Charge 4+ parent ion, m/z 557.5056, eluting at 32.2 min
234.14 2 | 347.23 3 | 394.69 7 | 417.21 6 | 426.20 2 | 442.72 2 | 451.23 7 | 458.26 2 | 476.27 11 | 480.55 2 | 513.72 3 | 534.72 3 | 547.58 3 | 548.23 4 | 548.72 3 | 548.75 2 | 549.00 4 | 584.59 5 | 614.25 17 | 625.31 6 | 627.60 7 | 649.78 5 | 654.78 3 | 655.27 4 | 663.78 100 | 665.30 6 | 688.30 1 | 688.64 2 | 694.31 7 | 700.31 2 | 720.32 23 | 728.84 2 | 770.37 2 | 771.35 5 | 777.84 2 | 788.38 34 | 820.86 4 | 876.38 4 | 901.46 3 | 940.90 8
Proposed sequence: KANDESNEHSDVIDS(-18.01)QELSK
Estimated confidence: less likely
Alternatives: KANDESNEHSDVID(-18.01)SQELSK - less likely
Observed mass: 2225.993 Da
Fragment ions, assuming the first: 234.14 -> y2, 347.23 -> y3, 394.69 -> y7++, 426.20 -> internal-IDS(-18.01)Q, 442.72 -> y8-NH3++, 451.23 -> y8++, 458.26 -> y4-H2O, 476.27 -> y4, 480.55 -> b13+++, 584.59 -> b16+++, 614.25 -> b11++, 627.60 -> b17+++, 654.78 -> b12-H2O++, 655.27 -> b12-NH3++, 663.78 -> b12++, 665.30 -> b18+++, 694.31 -> b19+++, 700.31 -> y19+++, 720.32 -> b13++, 770.37 -> y7-H2O, 771.35 -> y7-NH3, 777.84 -> b14++, 788.38 -> y7, 876.38 -> b16++, 901.46 -> y8, 940.90 -> b17++

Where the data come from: Source species: Homo sapiens. The sample: material: recombinant osteopontin in vitro digest; treatment: ADAMTS8 digestion. For digestion, trypsin was used. Data were collected with CID fragmentation on Orbitrap Fusion Lumos.